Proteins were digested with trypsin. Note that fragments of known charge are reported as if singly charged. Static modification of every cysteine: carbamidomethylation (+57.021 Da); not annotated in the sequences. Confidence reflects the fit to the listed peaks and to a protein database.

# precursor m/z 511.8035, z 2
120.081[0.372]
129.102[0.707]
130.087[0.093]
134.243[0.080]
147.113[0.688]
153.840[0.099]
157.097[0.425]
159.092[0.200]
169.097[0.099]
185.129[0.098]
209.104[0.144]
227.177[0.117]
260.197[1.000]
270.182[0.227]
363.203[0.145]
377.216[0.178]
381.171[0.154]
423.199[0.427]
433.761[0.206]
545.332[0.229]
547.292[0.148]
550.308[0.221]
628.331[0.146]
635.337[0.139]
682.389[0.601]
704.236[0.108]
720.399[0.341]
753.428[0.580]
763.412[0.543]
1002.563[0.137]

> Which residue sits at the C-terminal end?
Residue: lysine (K).

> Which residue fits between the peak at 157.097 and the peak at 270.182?
With a residue mass of 113.084, leucine or isoleucine (L/I) matches the gap of 113.085.

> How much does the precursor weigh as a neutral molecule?
1021.592 Da. Working: subtract the proton mass 1.00728 from the m/z, then multiply by 2.

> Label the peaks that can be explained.
ion	m/z
a1+	129.102
y1-NH3+	130.087
y1+	147.113
b1+	157.097
internal LA	185.129
internal AH	209.104
y2+	260.197
b2+	270.182
y7++	377.216
internal HAVD	423.199
y8++	433.761
y5+	545.332
y6+	682.389
y7+	753.428
b7+	763.412

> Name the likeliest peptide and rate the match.
[Carbamyl]-LLAHAVDLK, 85%

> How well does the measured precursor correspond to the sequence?
Calculated m/z: 511.8033; error: +0.4 ppm.

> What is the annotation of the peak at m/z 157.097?
The peak at m/z 157.097 comes from b1+, that is, the first residue (L), charge 1+.